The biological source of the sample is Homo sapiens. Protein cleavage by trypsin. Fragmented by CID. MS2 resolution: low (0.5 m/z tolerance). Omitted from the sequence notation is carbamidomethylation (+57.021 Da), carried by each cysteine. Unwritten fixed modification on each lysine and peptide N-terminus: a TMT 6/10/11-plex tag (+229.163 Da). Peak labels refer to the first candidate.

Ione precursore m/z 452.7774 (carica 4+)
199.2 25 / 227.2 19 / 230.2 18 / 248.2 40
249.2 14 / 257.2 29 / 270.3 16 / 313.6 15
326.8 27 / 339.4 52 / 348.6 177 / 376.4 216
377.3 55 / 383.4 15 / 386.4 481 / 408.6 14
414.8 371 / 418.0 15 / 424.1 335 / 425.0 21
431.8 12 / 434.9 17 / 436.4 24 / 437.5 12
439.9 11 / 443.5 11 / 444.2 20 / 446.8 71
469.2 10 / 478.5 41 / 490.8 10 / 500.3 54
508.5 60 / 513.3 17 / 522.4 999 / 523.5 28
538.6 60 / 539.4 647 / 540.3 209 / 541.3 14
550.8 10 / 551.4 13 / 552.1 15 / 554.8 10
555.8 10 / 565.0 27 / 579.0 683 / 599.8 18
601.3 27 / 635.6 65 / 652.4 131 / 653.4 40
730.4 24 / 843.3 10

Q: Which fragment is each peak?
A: 376.4 y1, 539.4 y2, 652.4 y3, 326.8 y3++, 522.4 b7++, 579.0 b8++, 377.3 y1 isotope, 540.3 y2 isotope

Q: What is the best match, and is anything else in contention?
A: ICLDLQALLYK, probability 90%

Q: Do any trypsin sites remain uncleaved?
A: None were missed.

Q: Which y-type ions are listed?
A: y1, y2 and y3.